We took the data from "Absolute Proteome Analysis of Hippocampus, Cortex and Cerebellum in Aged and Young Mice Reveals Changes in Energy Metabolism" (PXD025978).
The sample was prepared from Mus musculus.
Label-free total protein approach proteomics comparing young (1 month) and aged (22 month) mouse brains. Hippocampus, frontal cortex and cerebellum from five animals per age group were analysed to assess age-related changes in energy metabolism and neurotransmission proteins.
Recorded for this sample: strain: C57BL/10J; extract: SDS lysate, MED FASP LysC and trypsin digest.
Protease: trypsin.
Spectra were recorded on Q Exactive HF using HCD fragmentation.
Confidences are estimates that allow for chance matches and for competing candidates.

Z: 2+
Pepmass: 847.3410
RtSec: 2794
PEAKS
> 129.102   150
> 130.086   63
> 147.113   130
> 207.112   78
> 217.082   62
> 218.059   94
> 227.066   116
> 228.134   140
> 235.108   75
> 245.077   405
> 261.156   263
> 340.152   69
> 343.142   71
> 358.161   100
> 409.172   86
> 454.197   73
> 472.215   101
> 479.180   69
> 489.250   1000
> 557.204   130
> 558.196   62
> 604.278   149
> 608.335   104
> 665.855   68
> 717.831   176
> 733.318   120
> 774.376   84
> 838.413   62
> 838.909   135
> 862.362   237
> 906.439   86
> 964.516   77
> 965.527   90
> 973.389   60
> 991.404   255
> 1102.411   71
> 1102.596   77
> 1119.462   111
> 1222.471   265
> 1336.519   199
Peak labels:
147.113 → y1
261.156 → y2
489.250 → y4
604.278 → y5
733.318 → y6
862.362 → y7
991.404 → y8
1119.462 → y9
1222.471 → y10
1336.519 → y11
245.077 → b2
358.161 → b3
129.102 → y1-H2O
130.086 → y1-NH3
973.389 → y8-H2O
227.066 → b2-H2O
340.152 → b3-H2O
454.197 → b4-H2O
557.204 → b5-H2O
217.082 → a2
218.059 → int NC
228.134 → int LN
343.142 → int PMN
Putative peptide: EDLNCQEEEDPMNK (confident, 99%)
Modified residues: none
Molecular formula: C66H104N18O30S2
Monoisotopic mass: 1692.6607 Da
Precursor mass error: +4.0 ppm
Matched intensity: 74%
Bonds covered: 11 of 13
Source protein: Eukaryotic translation initiation factor 3 subunit G (Eif3g, Q9Z1D1)
Protein positions: 135-148
Observed mass: 1692.667 Da
Order not fixed by the main ion series: E1-D2, P11-M12